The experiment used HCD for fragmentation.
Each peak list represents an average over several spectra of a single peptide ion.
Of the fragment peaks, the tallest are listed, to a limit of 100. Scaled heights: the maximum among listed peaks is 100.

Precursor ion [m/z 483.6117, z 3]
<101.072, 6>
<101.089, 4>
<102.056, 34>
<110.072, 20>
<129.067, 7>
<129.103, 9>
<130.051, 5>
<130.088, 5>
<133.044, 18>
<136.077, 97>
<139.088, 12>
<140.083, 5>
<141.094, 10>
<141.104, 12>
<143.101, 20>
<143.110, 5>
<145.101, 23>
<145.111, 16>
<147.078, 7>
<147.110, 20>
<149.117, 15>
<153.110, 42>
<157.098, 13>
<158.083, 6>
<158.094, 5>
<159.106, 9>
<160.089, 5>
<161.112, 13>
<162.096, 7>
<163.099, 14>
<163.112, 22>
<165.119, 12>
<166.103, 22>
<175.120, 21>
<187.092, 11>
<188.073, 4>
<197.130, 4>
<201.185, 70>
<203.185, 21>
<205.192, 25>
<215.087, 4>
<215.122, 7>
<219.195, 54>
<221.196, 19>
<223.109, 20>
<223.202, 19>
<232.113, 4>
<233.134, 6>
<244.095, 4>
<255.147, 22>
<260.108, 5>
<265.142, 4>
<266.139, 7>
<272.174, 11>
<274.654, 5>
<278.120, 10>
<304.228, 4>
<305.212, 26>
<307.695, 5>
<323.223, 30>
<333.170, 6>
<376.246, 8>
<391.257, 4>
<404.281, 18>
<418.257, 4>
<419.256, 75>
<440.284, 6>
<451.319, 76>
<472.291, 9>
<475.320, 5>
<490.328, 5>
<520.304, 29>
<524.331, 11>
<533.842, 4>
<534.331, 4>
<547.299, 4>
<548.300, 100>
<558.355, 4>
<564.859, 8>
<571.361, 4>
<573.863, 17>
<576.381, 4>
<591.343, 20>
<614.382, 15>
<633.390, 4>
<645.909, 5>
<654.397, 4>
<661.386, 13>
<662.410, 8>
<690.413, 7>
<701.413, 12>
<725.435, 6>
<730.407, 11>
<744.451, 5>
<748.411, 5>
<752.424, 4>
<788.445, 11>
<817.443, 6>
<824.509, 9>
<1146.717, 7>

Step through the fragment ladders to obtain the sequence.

Converting the precursor at m/z 483.6117 (3+) to neutral mass gives 1447.813 Da.

Reading the y ions from the C-terminus, with water plus a proton (19.018) as the start:
y1 451.319: +432.301 = K(+304.21)
y2 614.382: +163.063 = Y
y3 701.413: +87.031 = S
y4 788.445: +87.032 = S
From the last y ion up to MH+: 660.38 = a stretch of undetermined residues

The b ions, taken from the N-terminus, build up from a proton (1.007):
b1 419.256: +418.249 = N with the terminal +304.21
b2 548.300: +129.044 = E
b3 661.386: +113.086 = L/I
b4 748.411: +87.025 = S
Difference between MH+ less water and the last b ion: 682.40 = a stretch of undetermined residues

Spectrum assigned to (itraq8)-NELSSYK(itraq8) (calc. 1447.813 Da). The masses do not tell L from I, so that choice is not read from the ladders.

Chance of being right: 99%
Fragment ions:
* 451.319 = y1
* 614.382 = y2
* 307.695 = y2++
* 701.413 = y3
* 788.445 = y4
* 419.256 = b1
* 548.300 = b2
* 661.386 = b3
* 748.411 = b4
* 730.407 = b4-H2O
* 817.443 = b5-H2O
* 391.257 = a1
* 520.304 = a2
* 633.390 = a3
* 102.056 = E immonium
* 136.077 = Y immonium
* 305.212 = whole tag